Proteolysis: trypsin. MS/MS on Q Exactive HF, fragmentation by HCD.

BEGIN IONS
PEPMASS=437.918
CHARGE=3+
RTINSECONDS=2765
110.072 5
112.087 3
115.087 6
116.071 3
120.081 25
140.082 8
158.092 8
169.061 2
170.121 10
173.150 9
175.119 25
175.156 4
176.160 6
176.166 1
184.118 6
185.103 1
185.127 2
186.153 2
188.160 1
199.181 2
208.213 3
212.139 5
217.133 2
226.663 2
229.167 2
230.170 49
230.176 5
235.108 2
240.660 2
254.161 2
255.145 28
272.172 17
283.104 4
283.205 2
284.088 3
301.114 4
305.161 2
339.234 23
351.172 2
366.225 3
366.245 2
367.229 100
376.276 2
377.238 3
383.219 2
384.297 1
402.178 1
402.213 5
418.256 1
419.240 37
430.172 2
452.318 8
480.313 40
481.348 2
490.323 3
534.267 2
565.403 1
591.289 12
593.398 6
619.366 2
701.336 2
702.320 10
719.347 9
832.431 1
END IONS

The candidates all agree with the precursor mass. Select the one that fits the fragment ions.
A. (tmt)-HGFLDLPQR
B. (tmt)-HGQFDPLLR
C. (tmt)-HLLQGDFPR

Pick C, (tmt)-HLLQGDFPR. The b and y ions that match come to 3 for A, 3 for B and 12 for C.

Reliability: firm, 99%
Annotated peaks: 110.072 -> immonium H, 112.087 -> immonium R-NH3, 120.081 -> immonium F, 158.092 -> y1-NH3, 175.119 -> y1, 184.118 -> b1++, 230.170 -> cleaved tag, 240.660 -> b2++, 254.161 -> y2-H2O, 255.145 -> y2-NH3, 272.172 -> y2, 301.114 -> int(QGD), 339.234 -> a1, 351.172 -> y6-H2O++, 367.229 -> b1, 402.213 -> y3-NH3, 419.240 -> y3, 452.318 -> a2, 480.313 -> b2, 534.267 -> y4, 565.403 -> a3, 591.289 -> y5, 593.398 -> b3, 701.336 -> y6-H2O, 702.320 -> y6-NH3, 719.347 -> y6, 832.431 -> y7